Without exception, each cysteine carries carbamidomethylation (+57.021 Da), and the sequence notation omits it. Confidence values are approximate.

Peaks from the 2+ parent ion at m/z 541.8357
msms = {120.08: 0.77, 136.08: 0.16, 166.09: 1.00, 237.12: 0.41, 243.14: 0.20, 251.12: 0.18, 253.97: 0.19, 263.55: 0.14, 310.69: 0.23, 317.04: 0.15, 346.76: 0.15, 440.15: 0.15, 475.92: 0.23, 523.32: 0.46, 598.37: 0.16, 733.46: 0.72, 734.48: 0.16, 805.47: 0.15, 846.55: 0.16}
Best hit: IPVVNPLLAF, 80%
Observed mass: 1081.657 Da
Explained peaks: y1 at 166.09, imm(F) at 120.08, b7 at 733.46, b5 at 523.32, y2 at 237.12, b8 at 846.55

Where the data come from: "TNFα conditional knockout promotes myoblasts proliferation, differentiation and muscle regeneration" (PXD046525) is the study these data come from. Source organism: Mus musculus. Conditions of this sample: material: primary myoblasts; genotype: floxed control (Tnf flox); time: 2 days differentiation; extract: nuclear protein fraction. The enzyme used for digestion was trypsin. Data were collected with HCD fragmentation on Orbitrap Exploris 480.